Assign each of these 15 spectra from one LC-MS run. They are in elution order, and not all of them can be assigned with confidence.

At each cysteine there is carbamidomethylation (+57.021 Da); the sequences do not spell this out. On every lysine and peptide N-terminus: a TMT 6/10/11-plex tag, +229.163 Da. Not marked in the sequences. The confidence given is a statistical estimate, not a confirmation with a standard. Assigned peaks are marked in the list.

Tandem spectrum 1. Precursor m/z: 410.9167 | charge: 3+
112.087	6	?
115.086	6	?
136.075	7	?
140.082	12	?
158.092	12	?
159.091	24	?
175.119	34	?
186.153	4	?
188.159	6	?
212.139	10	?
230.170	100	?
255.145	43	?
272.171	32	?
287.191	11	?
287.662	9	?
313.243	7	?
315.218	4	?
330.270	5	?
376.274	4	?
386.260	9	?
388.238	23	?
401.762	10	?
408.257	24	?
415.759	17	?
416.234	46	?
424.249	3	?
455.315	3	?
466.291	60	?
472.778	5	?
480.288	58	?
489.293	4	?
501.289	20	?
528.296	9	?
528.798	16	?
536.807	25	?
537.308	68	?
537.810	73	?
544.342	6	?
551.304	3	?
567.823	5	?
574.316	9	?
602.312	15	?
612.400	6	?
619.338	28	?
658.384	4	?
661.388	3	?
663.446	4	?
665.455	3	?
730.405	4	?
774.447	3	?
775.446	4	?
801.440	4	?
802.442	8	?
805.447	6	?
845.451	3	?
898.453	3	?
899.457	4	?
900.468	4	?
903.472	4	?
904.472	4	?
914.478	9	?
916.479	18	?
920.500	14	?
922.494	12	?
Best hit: no confident match

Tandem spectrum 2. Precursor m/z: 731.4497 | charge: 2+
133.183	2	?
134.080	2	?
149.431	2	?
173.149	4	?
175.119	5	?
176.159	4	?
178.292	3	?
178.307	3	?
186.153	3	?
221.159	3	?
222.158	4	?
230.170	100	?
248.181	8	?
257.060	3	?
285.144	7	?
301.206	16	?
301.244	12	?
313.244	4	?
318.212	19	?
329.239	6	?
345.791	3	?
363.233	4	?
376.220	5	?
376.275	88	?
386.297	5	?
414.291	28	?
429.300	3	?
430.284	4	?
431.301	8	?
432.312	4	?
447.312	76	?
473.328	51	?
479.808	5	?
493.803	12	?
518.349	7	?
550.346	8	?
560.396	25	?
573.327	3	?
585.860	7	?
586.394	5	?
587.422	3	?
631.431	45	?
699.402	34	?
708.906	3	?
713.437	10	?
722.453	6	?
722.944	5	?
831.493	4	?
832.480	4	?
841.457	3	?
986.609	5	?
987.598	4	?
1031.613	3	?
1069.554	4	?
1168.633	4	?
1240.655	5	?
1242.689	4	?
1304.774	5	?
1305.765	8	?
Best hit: unassigned

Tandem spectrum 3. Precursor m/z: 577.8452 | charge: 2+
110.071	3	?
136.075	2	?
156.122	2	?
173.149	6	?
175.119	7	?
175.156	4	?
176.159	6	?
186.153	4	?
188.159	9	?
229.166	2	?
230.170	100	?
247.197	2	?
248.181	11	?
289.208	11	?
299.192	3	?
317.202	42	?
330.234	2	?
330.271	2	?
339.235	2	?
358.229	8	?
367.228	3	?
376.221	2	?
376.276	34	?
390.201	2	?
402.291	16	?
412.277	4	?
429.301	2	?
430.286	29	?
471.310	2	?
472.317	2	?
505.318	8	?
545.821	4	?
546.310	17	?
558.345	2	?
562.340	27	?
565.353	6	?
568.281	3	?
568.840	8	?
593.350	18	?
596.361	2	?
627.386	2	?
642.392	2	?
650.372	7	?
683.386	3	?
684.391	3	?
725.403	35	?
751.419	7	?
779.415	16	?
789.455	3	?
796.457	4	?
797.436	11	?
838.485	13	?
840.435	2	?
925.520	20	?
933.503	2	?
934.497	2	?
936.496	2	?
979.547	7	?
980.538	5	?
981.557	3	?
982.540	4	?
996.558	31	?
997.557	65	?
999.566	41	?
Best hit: none found

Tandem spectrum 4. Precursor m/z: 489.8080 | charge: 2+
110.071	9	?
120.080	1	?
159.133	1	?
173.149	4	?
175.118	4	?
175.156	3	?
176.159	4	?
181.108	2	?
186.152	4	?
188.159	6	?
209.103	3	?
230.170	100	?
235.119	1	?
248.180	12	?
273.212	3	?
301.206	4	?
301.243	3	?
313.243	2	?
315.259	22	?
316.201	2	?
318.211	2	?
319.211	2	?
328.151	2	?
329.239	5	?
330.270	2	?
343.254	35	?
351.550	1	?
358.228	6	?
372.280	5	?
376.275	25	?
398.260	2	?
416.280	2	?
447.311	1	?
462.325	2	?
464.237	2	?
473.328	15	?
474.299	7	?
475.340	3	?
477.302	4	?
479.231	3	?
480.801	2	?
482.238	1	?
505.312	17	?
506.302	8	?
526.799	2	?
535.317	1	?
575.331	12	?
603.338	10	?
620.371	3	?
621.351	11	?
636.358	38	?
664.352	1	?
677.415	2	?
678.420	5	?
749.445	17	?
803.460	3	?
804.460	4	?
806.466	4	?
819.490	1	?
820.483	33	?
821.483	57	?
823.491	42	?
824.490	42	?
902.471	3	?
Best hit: none found

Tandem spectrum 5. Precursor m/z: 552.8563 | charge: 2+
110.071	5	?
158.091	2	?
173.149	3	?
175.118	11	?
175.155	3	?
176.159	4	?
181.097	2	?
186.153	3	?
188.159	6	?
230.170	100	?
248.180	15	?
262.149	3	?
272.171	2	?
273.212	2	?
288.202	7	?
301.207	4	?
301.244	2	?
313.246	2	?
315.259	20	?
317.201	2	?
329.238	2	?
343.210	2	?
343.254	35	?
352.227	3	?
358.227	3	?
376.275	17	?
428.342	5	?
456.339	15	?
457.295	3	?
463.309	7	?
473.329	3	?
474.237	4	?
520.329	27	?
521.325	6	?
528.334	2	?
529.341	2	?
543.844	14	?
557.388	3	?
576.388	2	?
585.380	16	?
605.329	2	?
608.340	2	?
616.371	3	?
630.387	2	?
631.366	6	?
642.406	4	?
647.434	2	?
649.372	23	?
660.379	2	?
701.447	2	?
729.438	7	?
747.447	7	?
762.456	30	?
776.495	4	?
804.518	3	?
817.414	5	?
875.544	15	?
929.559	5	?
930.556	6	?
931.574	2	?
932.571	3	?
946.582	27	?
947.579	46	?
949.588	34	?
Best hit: unassigned

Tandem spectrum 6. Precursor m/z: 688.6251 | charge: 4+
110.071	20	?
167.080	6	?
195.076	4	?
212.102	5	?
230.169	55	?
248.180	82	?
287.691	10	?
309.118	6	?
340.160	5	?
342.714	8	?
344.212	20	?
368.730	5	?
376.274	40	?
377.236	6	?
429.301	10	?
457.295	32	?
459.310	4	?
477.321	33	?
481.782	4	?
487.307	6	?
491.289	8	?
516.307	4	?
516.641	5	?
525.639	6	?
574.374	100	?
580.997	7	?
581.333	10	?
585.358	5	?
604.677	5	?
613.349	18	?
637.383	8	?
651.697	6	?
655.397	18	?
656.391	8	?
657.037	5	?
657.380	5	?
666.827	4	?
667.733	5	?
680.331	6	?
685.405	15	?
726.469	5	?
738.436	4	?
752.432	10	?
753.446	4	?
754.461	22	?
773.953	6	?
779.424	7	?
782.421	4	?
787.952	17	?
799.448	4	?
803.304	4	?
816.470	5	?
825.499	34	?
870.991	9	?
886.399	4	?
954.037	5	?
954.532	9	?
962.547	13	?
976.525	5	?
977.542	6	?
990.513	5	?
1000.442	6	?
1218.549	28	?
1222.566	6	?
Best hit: none found

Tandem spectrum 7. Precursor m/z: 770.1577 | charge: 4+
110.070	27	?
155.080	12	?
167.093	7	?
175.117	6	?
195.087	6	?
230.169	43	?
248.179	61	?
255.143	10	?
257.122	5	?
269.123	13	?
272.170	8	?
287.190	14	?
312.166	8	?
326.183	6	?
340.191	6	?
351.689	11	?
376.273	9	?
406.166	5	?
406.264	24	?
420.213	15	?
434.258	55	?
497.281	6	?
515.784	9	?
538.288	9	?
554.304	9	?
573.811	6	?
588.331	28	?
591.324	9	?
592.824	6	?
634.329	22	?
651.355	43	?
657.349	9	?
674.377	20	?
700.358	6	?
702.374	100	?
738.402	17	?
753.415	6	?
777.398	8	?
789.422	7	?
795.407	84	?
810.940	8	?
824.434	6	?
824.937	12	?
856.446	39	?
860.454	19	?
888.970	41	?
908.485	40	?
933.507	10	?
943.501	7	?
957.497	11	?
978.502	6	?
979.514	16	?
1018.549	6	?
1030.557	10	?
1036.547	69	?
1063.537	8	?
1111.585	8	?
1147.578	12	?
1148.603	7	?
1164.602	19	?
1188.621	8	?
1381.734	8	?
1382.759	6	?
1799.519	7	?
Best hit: no peptide assigned

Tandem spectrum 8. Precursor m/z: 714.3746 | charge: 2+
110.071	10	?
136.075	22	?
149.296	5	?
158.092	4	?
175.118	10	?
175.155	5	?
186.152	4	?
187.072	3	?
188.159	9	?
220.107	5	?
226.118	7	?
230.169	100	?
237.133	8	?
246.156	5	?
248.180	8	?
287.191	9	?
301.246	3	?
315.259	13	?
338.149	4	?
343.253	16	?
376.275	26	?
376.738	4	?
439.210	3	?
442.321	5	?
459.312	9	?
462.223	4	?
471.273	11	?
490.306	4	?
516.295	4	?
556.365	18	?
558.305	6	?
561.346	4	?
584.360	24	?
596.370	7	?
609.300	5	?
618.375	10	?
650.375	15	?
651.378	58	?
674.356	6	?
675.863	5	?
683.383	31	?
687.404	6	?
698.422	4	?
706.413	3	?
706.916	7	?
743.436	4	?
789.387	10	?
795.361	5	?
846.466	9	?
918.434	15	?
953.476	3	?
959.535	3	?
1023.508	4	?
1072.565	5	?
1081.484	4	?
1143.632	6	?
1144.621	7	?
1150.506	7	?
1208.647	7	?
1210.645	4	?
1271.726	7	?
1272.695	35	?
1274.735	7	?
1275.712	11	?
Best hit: no confident match

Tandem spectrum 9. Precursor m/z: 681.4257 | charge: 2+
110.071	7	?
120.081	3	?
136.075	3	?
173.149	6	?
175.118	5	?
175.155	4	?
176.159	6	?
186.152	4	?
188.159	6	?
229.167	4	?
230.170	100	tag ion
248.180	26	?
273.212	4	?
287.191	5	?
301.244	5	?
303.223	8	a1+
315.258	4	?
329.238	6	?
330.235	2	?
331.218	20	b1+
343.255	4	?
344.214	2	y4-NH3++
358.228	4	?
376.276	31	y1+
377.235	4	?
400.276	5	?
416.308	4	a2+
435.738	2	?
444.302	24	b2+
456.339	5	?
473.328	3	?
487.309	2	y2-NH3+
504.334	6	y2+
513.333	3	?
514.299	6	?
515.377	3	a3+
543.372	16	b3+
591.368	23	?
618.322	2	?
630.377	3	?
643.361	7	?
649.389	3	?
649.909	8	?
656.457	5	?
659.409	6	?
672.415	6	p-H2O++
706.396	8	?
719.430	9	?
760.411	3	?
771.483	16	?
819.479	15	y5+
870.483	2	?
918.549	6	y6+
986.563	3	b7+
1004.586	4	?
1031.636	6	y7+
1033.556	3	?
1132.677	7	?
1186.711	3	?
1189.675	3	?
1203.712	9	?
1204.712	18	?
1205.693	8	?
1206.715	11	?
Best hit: TIVDSLQK
Estimated confidence: tentative
Alternative assignments: TIVDLSQK [doubtful]
These differ by one swap of neighbours.

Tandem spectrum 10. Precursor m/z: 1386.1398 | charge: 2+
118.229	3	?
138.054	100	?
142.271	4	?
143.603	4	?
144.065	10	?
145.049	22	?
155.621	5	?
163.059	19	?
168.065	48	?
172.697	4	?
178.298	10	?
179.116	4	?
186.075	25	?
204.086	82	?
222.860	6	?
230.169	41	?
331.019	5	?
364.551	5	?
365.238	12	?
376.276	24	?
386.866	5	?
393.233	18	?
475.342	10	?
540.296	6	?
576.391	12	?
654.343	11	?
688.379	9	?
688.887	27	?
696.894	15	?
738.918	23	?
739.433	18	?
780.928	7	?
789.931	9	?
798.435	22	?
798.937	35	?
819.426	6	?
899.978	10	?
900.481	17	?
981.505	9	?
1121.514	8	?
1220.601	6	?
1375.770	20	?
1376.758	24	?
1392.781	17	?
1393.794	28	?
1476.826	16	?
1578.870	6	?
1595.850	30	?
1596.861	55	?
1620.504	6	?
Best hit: unknown

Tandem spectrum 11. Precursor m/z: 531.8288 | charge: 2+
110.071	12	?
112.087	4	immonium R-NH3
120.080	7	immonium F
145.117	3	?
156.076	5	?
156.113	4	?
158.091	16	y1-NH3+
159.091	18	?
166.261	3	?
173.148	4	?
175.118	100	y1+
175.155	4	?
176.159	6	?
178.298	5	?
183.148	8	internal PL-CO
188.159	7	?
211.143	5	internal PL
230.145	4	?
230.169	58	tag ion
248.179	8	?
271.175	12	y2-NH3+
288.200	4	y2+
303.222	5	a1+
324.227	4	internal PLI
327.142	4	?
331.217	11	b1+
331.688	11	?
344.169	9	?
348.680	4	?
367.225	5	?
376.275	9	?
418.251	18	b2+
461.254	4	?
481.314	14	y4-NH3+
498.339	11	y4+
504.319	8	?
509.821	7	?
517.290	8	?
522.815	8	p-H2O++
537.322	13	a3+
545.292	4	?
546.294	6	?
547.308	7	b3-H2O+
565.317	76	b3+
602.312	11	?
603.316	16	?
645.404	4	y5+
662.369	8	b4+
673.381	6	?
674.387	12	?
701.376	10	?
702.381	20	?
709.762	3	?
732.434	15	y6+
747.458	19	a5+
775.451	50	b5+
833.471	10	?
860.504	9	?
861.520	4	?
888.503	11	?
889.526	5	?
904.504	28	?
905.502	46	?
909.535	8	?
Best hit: TSFPLIR
Estimated confidence: fairly confident
PTMs: only the fixed ones; Bond coverage: 6 of 6; Order not shown by the fragments: none

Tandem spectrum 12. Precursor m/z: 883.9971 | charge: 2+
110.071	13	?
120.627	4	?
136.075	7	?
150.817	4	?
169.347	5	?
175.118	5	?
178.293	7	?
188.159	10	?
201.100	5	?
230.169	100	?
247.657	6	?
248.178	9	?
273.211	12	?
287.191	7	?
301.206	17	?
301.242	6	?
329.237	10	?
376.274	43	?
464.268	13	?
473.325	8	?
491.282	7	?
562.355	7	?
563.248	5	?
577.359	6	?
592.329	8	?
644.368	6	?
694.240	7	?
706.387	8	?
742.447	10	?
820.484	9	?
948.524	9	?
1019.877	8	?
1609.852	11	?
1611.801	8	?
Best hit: unidentified

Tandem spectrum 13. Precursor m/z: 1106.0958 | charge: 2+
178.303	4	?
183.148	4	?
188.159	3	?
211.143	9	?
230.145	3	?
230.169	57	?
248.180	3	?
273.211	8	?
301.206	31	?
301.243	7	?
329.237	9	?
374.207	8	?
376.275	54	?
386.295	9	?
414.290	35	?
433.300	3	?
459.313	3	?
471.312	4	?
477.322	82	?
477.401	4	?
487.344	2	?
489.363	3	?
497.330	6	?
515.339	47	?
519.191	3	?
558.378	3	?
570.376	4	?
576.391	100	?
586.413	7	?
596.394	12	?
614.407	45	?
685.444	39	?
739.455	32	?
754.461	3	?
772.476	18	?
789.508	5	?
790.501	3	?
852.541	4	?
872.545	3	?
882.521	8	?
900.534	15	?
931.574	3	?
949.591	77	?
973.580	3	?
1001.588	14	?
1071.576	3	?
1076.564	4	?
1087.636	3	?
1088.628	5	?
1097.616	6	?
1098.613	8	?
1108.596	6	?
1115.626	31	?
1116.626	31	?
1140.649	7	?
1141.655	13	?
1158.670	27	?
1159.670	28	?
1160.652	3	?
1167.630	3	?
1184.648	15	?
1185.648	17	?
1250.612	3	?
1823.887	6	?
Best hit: unassigned

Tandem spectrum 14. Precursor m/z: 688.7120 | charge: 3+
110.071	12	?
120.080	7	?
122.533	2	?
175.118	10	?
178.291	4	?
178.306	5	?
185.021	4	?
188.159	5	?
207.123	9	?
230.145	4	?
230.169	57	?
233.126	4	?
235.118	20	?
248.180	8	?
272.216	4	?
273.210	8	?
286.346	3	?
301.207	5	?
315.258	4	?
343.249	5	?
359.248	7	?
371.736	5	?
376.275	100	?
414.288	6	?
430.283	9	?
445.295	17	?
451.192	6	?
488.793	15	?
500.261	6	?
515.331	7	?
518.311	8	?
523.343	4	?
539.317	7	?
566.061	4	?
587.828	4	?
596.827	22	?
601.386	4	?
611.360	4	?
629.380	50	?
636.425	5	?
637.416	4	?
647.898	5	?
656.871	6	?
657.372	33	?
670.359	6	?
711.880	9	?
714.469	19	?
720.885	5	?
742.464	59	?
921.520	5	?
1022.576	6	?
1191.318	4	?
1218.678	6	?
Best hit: no peptide assigned

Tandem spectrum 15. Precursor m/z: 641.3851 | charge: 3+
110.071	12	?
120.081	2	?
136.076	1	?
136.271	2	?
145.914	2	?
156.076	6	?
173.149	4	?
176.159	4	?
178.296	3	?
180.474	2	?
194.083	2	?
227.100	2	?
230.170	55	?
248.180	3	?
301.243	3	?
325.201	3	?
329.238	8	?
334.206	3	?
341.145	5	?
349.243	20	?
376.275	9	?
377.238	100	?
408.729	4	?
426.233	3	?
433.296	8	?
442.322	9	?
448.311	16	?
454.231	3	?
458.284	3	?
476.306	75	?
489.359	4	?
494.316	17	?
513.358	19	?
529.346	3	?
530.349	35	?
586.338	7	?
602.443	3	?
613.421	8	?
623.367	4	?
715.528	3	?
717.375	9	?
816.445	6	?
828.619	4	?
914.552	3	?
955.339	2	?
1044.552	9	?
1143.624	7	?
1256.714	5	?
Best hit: unidentified

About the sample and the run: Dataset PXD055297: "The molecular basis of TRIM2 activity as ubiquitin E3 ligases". Species listed for the study: Homo sapiens and Mus musculus. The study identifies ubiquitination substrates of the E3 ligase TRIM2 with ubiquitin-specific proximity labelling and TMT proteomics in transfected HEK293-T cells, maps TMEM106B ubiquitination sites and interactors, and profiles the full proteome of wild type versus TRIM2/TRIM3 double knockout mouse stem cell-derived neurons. Conditions of this sample: method: TMT isobaric labelling, high pH reversed-phase fractionation, nanoLC-MS/MS DDA; fraction: fraction 3. Digested with trypsin. These are HCD spectra.